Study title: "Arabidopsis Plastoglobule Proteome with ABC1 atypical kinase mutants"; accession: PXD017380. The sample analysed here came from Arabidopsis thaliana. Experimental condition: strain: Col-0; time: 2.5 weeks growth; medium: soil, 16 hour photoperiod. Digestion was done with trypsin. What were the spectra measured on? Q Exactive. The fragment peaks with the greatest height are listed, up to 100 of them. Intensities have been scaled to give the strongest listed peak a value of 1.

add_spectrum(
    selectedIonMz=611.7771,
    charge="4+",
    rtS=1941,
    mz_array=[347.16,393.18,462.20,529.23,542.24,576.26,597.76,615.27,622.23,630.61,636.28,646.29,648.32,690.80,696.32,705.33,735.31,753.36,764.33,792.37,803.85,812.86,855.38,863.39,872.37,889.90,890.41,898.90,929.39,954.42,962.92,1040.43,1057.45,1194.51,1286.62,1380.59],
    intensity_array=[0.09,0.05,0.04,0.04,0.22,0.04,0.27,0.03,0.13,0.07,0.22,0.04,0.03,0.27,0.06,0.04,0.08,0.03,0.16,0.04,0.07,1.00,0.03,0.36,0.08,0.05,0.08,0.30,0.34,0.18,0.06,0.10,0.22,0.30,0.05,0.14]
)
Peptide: VSEGFQATPFWHQGHIC[Carbamidomethyl]DDGR - very high
PTMs: carbamidomethylation on C17 | Monoisotopic mass: 2443.0764 Da | Mass error: +1.2 ppm | Matched intensity: 82% | Bond coverage: 11 of 20 | Precursor neutral mass: 2443.079 Da
Identified fragments: 462.20 = int(EGFQ) | 529.23 = y9^2 | 542.24 = y13^3 | 597.76 = y10^2 | 622.23 = y5 | 690.80 = y11^2 | 735.31 = y6 | 764.33 = y12^2 | 803.85 = y13-H2O^2 | 812.86 = y13^2 | 863.39 = y14^2 | 872.37 = y7 | 889.90 = y15-H2O^2 | 898.90 = y15^2 | 929.39 = y8 | 954.42 = y16-NH3^2 | 1040.43 = y9-NH3 | 1057.45 = y9 | 1194.51 = y10 | 1380.59 = y11